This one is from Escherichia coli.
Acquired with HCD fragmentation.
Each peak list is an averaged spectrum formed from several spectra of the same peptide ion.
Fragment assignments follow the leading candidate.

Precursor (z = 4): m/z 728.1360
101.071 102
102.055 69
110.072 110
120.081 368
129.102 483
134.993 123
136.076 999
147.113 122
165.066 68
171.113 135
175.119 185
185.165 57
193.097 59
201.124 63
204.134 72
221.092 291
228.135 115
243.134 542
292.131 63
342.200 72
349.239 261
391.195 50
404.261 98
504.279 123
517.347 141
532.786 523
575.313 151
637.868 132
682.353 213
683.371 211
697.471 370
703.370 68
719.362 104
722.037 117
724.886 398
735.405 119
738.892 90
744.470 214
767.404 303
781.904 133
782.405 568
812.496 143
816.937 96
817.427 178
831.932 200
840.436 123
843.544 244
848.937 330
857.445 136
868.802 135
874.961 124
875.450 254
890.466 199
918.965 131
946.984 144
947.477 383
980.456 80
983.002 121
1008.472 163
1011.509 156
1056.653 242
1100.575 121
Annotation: imm(Y) at 136.076, b2 at 243.134, y1-H2O at 129.102, y16++ at 848.937, y15++ at 767.404, y7 at 843.544, y10 at 1056.653, y6 at 744.470, y16-CH4SO++ isotope at 817.427, y4 at 517.347, y12++ at 637.868, y16-NH3++ at 840.436, y1 at 147.113, b10 at 1100.575, y15-CH4SO++ at 735.405, y3 at 404.261, y16-CH4SO++ at 816.937, y14++ at 738.892, b3 at 342.200, imm(E) at 102.055
Best match: IEVIRGPM(ox)STLYGSDAM(ox)GGVVNIITRK
Estimated probability: 0.99
Modifications: oxidation on M8 and oxidation on M17; Chemical formula: C125H213N35O40S2; Share of listed intensity explained: 39%; Bonds covered: 13 of 26; Residues the ladder does not order: I1-E2, I4-T10, S14-D15, A16-M17, G18-V20, N22-I23, T25-R26